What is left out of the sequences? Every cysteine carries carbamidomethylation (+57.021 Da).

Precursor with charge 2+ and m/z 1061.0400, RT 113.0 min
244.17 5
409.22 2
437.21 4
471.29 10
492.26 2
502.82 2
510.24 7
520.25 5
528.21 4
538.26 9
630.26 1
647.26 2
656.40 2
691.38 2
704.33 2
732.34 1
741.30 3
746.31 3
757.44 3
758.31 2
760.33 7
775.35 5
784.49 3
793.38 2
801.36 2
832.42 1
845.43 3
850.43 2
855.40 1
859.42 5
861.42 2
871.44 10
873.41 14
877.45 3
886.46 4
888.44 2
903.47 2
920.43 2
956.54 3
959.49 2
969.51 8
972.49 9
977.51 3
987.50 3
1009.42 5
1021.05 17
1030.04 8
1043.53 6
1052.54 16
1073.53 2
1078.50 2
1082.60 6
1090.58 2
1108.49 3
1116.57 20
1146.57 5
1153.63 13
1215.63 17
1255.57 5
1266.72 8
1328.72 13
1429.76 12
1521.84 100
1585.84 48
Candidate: QSQNSFTLVCGDKGEILPK
Posterior probability: 0.90
Modifications: only the fixed ones
Formula: C91H149N25O31S
Cleavages seen: 8 of 18
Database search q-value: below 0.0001
Source protein: SAG-related sequence SRS54 (TGRH88_054600, A0A7J6JXR9)
Protein positions: 247-265
Species: Toxoplasma gondii
Precursor neutral mass: 2120.065 Da
Residues whose order the peaks leave open: Q1-F6, G11-D12, G14-L17, P18-K19
Fragment assignments:
244.17 5 y2
409.22 2 ?
437.21 4 ?
471.29 10 ?
492.26 2 ?
502.82 2 ?
510.24 7 ?
520.25 5 ?
528.21 4 b5-NH3
538.26 9 ?
630.26 1 ?
647.26 2 ?
656.40 2 y6
691.38 2 ?
704.33 2 ?
732.34 1 ?
741.30 3 ?
746.31 3 ?
757.44 3 ?
758.31 2 ?
760.33 7 ?
775.35 5 ?
784.49 3 y7
793.38 2 ?
801.36 2 ?
832.42 1 ?
845.43 3 ?
850.43 2 ?
855.40 1 ?
859.42 5 ?
861.42 2 ?
871.44 10 ?
873.41 14 ?
877.45 3 ?
886.46 4 ?
888.44 2 ?
903.47 2 ?
920.43 2 ?
956.54 3 y9
959.49 2 ?
969.51 8 ?
972.49 9 ?
977.51 3 ?
987.50 3 b9-H2O
1009.42 5 ?
1021.05 17 ?
1030.04 8 ?
1043.53 6 ?
1052.54 16 prec-NH3++
1073.53 2 ?
1078.50 2 ?
1082.60 6 ?
1090.58 2 ?
1108.49 3 ?
1116.57 20 y10
1146.57 5 ?
1153.63 13 ?
1215.63 17 y11
1255.57 5 ?
1266.72 8 ?
1328.72 13 y12
1429.76 12 y13
1521.84 100 ?
1585.84 48 ?

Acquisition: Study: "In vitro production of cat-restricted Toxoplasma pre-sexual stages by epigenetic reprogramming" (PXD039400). Species in the dataset: Homo sapiens and Toxoplasma gondii RH. The sample: strain: RH AP2XII-1 mAID / AP2XI-2 mAID; material: infected human foreskin fibroblast cells; genotype: AP2XII-1 and AP2XI-2 conditional double knockdown (auxin-inducible degron); treatment: indole-3-acetic acid (AP2 depletion); time: 48 h; medium: DMEM with 10% fetal bovine serum. The enzyme used for digestion was trypsin. For these measurements the instrument was Q Exactive HF.